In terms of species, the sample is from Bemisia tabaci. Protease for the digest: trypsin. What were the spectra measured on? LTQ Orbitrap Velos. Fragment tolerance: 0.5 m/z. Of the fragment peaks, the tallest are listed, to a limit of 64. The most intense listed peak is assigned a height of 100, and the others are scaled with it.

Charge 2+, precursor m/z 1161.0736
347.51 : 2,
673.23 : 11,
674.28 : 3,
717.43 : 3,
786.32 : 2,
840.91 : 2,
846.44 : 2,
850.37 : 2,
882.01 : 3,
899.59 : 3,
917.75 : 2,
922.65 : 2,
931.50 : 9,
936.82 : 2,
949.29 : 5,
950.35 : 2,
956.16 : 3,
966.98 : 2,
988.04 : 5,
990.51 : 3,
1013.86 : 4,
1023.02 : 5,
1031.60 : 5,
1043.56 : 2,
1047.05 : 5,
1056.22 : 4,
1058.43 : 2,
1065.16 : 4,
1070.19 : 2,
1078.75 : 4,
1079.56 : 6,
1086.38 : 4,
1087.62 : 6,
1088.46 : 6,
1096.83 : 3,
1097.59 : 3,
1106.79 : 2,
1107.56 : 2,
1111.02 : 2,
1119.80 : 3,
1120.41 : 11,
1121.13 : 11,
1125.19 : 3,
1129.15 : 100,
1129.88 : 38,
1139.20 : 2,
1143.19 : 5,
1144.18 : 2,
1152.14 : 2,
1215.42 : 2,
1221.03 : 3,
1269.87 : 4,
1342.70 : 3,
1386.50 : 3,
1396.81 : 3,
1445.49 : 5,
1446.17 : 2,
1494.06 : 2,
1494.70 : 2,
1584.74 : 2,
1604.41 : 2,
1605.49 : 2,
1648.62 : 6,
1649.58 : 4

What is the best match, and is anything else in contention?
TREGNDLYHEM(ox)IETGVISLK
Assignment confidence: high, 99%
Next best: none found

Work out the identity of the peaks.
717.43 = y7 | 846.44 = y8 | 1648.62 = y14 | 673.23 = b6 | 786.32 = b7 | 949.29 = b8 | 1086.38 = b9 | 1215.42 = b10 | 1604.41 = b13 | 1088.46 = y10-H2O | 931.50 = b16 2+ or b8-H2O | 1152.14 = precursor-H2O 2+ | 674.28 = b6 M+1 | 950.35 = b8 M+1 | 1605.49 = b13 M+1 | 1649.58 = y14 M+1